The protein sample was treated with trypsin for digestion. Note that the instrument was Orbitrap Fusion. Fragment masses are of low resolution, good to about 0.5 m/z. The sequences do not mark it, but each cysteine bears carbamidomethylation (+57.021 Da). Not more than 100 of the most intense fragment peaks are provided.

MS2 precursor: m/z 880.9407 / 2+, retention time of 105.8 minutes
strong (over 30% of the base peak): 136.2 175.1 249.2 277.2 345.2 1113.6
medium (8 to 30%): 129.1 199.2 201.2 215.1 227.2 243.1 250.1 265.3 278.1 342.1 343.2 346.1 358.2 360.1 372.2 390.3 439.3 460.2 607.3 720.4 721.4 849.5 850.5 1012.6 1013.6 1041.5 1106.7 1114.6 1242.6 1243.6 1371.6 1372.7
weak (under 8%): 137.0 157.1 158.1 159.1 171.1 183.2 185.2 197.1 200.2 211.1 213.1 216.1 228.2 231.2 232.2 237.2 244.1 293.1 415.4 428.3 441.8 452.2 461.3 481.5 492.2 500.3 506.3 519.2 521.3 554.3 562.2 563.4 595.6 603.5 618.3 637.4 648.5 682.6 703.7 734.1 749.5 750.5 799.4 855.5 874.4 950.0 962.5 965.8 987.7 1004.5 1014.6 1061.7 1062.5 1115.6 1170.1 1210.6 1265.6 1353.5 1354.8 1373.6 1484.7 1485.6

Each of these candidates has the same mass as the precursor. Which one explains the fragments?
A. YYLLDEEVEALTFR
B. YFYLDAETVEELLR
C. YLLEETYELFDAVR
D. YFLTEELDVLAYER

Option C. The number of matched b and y ions is 3 for A, 2 for B, 18 for C and 5 for D.

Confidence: near certain, 99%
Fragment assignments: 157.1 is y1-H2O; 158.1 is y1-NH3; 175.1 is y1; 249.2 is a2; 277.2 is b2; 345.2 is y3; 372.2 is b3-H2O; 390.3 is b3; 460.2 is y4; 461.3 is y4 isotope; 519.2 is b4; 607.3 is y5; 720.4 is y6; 749.5 is b6; 799.4 is y13 2+; 849.5 is y7; 850.5 is y7 isotope; 1012.6 is y8; 1013.6 is y8 isotope; 1041.5 is b8; 1113.6 is y9; 1114.6 is y9 isotope; 1242.6 is y10; 1243.6 is y10 isotope; 1371.6 is y11; 1484.7 is y12; 1485.6 is y12 isotope